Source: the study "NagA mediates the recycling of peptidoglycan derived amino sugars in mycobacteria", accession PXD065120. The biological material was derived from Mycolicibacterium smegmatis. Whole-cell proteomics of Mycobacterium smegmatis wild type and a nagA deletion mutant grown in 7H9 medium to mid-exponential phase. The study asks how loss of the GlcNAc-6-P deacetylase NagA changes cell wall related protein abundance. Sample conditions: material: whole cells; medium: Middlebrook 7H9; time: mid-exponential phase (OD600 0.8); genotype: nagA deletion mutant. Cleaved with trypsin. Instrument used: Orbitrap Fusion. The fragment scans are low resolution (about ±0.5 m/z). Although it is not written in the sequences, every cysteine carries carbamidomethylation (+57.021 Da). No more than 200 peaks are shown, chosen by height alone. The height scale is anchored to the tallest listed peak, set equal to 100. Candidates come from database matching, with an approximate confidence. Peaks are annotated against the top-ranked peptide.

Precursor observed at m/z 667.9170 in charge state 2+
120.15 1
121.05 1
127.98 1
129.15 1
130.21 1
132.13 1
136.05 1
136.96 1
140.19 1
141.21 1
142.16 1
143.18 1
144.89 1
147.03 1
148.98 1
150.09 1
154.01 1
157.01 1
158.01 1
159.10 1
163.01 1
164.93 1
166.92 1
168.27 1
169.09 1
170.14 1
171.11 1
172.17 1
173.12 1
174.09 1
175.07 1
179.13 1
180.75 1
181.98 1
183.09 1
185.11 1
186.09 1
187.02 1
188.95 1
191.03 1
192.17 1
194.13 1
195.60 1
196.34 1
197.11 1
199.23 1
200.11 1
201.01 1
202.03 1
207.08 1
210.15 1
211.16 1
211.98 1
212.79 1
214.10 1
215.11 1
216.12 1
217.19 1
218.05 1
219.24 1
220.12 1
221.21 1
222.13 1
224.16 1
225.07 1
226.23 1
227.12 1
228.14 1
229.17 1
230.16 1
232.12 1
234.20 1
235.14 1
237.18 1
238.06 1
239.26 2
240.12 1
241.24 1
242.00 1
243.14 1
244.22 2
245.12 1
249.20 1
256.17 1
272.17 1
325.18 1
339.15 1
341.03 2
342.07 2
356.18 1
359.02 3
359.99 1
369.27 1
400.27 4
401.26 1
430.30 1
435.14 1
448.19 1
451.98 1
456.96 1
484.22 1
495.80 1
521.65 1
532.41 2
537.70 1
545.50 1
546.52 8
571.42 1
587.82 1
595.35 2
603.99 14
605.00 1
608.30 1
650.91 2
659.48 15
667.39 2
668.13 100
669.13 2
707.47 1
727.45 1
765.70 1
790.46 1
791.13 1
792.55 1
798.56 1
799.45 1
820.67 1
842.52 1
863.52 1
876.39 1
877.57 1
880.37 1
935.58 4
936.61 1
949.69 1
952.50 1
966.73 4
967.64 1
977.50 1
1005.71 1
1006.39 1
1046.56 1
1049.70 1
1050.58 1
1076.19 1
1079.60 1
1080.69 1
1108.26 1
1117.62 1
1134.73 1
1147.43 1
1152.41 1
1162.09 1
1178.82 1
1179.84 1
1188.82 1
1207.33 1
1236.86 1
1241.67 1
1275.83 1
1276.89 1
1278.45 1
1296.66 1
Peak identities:
147.03  y(1) +K
244.22  y(2) +P
400.27  y(3) +R
727.45  y(6) +VID
798.56  y(7) +A
966.73  y(9) +PA
1079.60  y(10) +I
1178.82  y(11) +V
256.17  b(2) +RV
369.27  b(3) +I
707.47  b(7)
820.67  b(8) +I
935.58  b(9) +D
546.52  b(10)++ +R
595.35  b(11)++ +P
239.26  b(2)-NH3
228.14  a(2)
792.55  a(8)
401.26  y(3) 13C
799.45  y(7) 13C
936.61  b(9) 13C
967.64  y(9) 13C
1080.69  y(10) 13C
1179.84  y(11) 13C
Possible sequences:
* RVIPAAVIDRPK (prob. 99%)
Molecular formula: C60H107N19O15
Explained intensity: 16%
Cleavages seen: 10 of 11
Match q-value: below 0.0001
Observed mass: 1333.819 Da
Stretches of unproven order: P4-A5